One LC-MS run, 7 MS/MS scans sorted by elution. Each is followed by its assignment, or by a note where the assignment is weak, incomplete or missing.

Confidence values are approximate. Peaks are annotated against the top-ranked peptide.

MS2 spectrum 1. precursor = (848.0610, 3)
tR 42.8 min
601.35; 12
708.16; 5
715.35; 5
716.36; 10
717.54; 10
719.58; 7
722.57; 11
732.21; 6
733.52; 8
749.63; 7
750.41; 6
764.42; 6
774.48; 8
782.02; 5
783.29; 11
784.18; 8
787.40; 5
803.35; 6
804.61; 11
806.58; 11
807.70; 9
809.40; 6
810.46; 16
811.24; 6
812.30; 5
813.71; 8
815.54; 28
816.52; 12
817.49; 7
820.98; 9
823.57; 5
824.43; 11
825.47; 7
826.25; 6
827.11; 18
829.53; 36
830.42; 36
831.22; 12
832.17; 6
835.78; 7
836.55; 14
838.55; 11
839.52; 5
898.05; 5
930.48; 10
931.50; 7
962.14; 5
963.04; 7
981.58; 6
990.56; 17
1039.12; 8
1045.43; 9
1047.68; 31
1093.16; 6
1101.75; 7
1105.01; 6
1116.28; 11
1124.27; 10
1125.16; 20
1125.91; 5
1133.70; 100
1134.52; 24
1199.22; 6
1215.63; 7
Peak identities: y(6) = 601.35, y(7) +N(deam) = 716.36, y(10) +NSQ = 1045.43, y(14)++ = 719.58, y(15)++ +K = 783.29, y(18)++ +EDL = 962.14, y(19)++ +G = 990.56, y(20)++ +N = 1047.68, y(21)++ +D = 1105.01, y(22)++ +G = 1133.70, b(15)++ = 806.58
Ranking:
  LYGDNGEDLKGSTM(ox)NSQN(deam)GVNALK (0.70)
  LYGDNGEDLKGSTM(ox)N(deam)SQNGVNALK (0.15)

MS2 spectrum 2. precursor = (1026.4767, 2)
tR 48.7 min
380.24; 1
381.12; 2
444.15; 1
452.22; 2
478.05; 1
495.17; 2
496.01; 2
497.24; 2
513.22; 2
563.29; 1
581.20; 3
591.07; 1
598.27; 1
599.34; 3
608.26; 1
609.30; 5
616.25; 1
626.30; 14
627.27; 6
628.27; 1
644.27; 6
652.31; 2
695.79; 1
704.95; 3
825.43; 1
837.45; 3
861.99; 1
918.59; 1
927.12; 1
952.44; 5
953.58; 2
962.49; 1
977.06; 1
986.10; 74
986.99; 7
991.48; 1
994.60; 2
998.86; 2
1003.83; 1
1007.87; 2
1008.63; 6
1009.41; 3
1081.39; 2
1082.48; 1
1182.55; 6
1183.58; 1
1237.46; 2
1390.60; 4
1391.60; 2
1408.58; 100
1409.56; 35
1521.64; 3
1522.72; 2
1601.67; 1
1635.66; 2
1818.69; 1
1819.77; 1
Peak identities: y(3) +FSK = 381.12, y(4) +A = 452.22, y(5) +E = 581.20, y(6) +A = 652.31, y(8) +GQ = 837.45, y(9) +N(deam) = 952.44, y(11) +TE = 1182.55, y(13) +PE = 1408.58, y(13)++ = 704.95, y(14) +I = 1521.64, b(6) = 644.27, y(13)-H2O = 1390.60, b(5)-H2O = 513.22, b(6)-H2O = 626.30, y(9) isotope = 953.58, y(11) isotope = 1183.58, y(13) isotope = 1409.56, y(14) isotope = 1522.72
Ranking:
  ESISNIPETEN(deam)GQAEAFSK (0.98)

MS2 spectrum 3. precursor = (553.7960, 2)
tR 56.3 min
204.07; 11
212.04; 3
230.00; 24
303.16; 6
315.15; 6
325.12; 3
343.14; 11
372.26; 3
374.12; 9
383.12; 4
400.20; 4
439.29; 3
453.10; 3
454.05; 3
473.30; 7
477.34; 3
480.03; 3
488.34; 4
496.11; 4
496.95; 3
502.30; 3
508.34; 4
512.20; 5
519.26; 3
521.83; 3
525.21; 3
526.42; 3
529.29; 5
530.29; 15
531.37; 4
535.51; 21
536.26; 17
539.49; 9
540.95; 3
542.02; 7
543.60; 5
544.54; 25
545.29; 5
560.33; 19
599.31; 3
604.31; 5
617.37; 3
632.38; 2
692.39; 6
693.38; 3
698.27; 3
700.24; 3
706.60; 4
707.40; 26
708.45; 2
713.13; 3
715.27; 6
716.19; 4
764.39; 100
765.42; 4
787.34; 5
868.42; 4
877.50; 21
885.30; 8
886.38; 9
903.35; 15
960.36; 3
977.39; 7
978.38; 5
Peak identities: y(2) +GK = 204.07, y(3) +V = 303.16, y(4) +A = 374.12, y(5) +V = 473.30, y(6) +S = 560.33, y(7) +F = 707.40, y(8) +G = 764.39, y(9) +L = 877.50, b(2) +NN(deam) = 230.00, b(3) +L = 343.14, b(4) +G = 400.20, b(9) = 903.35, b(10) +G = 960.36, b(2)-H2O = 212.04, b(3)-H2O = 325.12, b(4)-NH3 = 383.12, b(5)-H2O = 529.29, b(5)-NH3 = 530.29, b(7)-H2O = 715.27, b(8)-NH3 = 787.34, b(9)-NH3 = 886.38, a(3) = 315.15, a(5) = 519.26, parent-H2O++ = 544.54, b(5)-NH3 isotope = 531.37, y(7) isotope = 708.45, y(8) isotope = 765.42
Ranking:
  NN(deam)LGFSVAVGK (0.60)
  N(deam)NLGFSVAVGK (0.35)

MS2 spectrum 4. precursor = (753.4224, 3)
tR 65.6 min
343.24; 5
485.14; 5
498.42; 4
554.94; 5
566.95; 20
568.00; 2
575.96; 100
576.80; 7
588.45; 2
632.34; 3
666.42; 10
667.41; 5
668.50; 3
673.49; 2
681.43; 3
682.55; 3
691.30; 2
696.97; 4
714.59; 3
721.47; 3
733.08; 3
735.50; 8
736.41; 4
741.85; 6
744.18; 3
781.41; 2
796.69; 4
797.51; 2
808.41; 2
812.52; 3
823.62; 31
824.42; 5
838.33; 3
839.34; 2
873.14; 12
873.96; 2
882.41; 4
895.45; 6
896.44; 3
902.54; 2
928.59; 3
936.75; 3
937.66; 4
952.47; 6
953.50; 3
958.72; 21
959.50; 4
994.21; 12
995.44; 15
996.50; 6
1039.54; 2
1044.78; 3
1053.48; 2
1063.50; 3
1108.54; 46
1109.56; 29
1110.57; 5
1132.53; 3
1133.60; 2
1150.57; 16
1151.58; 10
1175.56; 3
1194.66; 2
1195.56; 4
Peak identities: y(3) +APR = 343.24, y(6) +PII = 666.42, y(7) +D = 781.41, y(9) +GG = 895.45, y(10) +G = 952.47, y(11) +T = 1053.48, y(12) +P = 1150.57, y(12)++ = 575.96, y(13)++ +I = 632.34, b(8) = 882.41, b(9) +L = 995.44, b(10) +I = 1108.54, b(19)++ = 958.72, b(20)++ +A = 994.21, y(12)-H2O++ = 566.95, y(6) isotope = 667.41, y(9) isotope = 896.44, y(10) isotope = 953.50, b(9) isotope = 996.50, b(10) isotope = 1109.56, y(12) isotope = 1151.58
Ranking:
  ALDKPEIDLIPTGGGDPIIAPR (0.90)

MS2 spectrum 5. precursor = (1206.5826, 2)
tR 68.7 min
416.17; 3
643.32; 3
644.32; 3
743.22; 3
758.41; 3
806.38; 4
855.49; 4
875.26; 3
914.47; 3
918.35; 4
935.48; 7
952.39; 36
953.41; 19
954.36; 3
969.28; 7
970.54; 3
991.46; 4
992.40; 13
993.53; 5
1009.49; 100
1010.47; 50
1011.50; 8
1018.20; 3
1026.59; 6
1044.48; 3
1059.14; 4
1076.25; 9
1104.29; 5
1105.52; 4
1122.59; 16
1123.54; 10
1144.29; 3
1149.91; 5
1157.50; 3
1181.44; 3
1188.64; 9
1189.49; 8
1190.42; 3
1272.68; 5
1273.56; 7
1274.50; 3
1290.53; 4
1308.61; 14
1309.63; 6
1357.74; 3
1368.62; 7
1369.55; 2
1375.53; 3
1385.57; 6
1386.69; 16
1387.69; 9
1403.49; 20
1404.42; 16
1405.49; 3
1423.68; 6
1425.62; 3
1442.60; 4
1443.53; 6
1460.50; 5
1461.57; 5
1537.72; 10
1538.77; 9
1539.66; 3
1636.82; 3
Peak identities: y(4) = 416.17, y(7) +NNN = 758.41, y(8) +P = 855.49, y(9) +P = 952.39, y(10) +G = 1009.49, y(11) +I = 1122.59, y(12) +W = 1308.61, y(13) +D = 1423.68, y(14) +N = 1537.72, y(15) +V = 1636.82, y(19)++ = 1026.59, y(20)++ +V = 1076.25, b(8) = 875.26, b(10) +ND = 1104.29, b(11) +W = 1290.53, b(12) +I = 1403.49, b(13) +G = 1460.50, y(9)-NH3 = 935.48, y(10)-H2O = 991.46, y(10)-NH3 = 992.40, b(6)-H2O = 643.32, b(11)-NH3 = 1273.56, b(12)-H2O = 1385.57, b(12)-NH3 = 1386.69, b(13)-H2O = 1442.60, b(13)-NH3 = 1443.53, a(12) = 1375.53, y(9) isotope = 953.41, y(10)-NH3 isotope = 993.53, y(10) isotope = 1010.47, y(11) isotope = 1123.54, b(11)-NH3 isotope = 1274.50, y(12) isotope = 1309.63, b(12)-NH3 isotope = 1387.69, b(12) isotope = 1404.42, b(13) isotope = 1461.57, y(14) isotope = 1538.77
Ranking:
  NFVN(deam)GQDVNDWIGPPNNNGVIK (0.85)
  NFVNGQ(deam)DVNDWIGPPNNNGVIK (0.10)

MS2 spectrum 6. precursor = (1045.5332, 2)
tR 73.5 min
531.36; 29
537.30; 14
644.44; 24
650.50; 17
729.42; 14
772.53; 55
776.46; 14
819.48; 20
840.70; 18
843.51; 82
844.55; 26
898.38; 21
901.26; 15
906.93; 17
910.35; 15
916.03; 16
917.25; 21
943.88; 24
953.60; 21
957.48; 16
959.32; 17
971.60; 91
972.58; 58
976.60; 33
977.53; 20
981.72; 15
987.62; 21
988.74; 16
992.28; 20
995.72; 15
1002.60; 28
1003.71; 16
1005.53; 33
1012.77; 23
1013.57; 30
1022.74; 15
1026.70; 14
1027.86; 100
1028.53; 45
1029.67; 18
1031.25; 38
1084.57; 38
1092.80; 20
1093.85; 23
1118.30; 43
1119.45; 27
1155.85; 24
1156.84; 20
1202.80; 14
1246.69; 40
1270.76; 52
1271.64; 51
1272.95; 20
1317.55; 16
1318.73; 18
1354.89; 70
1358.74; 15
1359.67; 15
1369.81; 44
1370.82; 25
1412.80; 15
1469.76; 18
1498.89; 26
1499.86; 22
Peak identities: y(4) = 531.36, y(5) +I = 644.44, y(6) +Q = 772.53, y(7) +A = 843.51, y(8) +K = 971.60, y(9) +L = 1084.57, y(10) +A = 1155.85, y(11) +D = 1270.76, y(18)++ = 987.62, b(8) = 819.48, b(10) +DA = 1005.53, b(12) +LK = 1246.69, b(13) +A = 1317.55, y(8)-H2O = 953.60, y(7) isotope = 844.55, y(8) isotope = 972.58, y(10) isotope = 1156.84, y(11) isotope = 1271.64
Ranking:
  DADFADALDALKAQITPWK with an M+1 precursor (0.99)

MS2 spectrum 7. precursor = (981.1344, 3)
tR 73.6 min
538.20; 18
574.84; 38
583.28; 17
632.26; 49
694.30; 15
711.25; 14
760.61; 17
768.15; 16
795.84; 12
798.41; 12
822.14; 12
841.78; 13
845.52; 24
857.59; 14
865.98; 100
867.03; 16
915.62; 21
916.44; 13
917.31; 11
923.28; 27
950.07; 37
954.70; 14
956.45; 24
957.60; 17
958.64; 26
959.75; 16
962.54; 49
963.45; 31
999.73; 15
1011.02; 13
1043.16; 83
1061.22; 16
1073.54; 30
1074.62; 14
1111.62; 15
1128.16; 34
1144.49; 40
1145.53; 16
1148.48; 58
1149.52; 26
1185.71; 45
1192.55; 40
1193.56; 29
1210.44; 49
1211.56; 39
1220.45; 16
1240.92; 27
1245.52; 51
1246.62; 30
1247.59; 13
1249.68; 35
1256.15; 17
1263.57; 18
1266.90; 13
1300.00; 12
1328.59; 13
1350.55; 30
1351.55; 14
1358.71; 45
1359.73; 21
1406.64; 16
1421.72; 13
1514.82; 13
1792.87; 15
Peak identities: y(4) = 538.20, y(6) +GV = 694.30, y(8) +ND = 923.28, y(10) +PQ = 1148.48, y(10)++ = 574.84, y(11) +D = 1263.57, y(11)++ = 632.26, y(12) +S = 1350.55, y(13) +A = 1421.72, y(13)++ = 711.25, y(14)++ +I = 768.15, y(16)++ +PV = 865.98, y(17)++ +V = 915.62, y(19)++ +YQ = 1061.22, y(22)++ +N(deam)GF = 1220.45, y(23)++ +A = 1256.15, y(24)++ +S = 1300.00, b(11) = 1111.62, b(12) +V = 1210.44, b(14) +PV = 1406.64, b(15)++ +I = 760.61, b(16)++ +A = 795.84, b(18) +SD = 1792.87, b(25)++ = 1266.90, b(12)-H2O = 1192.55, y(10) isotope = 1149.52, b(12)-H2O isotope = 1193.56, b(12) isotope = 1211.56, y(12) isotope = 1351.55
Ranking:
  AATVSAN(deam)GFYQVPVIASDPQNDGVEFDK with an M+1 precursor (0.85)
  AATVSANGFYQ(deam)VPVIASDPQNDGVEFDK with an M+1 precursor (0.05)

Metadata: The proteins were cleaved with trypsin. The fragmentation method was CID, and the measurements were made on LTQ Orbitrap Velos. Expect fragment mass errors of up to 0.5 m/z.